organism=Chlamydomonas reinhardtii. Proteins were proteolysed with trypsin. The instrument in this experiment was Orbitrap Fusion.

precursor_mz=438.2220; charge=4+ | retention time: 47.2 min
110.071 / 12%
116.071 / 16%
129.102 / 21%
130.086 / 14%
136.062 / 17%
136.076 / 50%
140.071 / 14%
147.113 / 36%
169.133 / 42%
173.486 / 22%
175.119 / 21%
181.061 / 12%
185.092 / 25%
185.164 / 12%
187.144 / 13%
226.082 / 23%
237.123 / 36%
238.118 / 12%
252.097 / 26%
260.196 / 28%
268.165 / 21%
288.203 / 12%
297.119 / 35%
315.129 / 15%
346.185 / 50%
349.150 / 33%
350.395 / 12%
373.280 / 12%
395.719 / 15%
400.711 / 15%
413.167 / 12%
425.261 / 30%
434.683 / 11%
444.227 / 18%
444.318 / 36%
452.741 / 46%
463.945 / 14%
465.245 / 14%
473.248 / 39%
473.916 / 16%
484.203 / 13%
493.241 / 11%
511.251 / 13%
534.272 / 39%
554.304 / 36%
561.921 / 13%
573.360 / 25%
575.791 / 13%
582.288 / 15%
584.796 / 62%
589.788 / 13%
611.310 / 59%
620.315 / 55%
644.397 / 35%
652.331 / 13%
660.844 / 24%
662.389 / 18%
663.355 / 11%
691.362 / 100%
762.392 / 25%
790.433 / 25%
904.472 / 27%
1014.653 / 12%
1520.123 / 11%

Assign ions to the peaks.
175.119 y1+ | 288.203 y2+ | 425.261 y3+ | 554.304 y4+ | 691.362 y5+ | 346.185 y5++ | 790.433 y6+ | 395.719 y6++ | 904.472 y7+ | 452.741 y7++ | 534.272 y8++ | 584.796 y9++ | 620.315 y10++ | 315.129 b3+ | 511.251 b5+ | 582.288 b6+ | 444.227 y7-NH3++ | 575.791 y9-H2O++ | 611.310 y10-H2O++ | 660.844 y11-H2O++ | 226.082 b2-H2O+ | 297.119 b3-H2O+ | 493.241 b5-H2O+ | 589.788 b11-H2O++ | 268.165 APV internal | 110.071 H immonium | 136.076 Y immonium

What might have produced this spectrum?
ENAPVATYNVHEHLR [99%]

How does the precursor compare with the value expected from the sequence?
A theoretical m/z of 438.2221 puts the error at -0.3 ppm.

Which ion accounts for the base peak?
m/z 691.362 is y5+: the last 5 residues (HEHLR), charge 1+.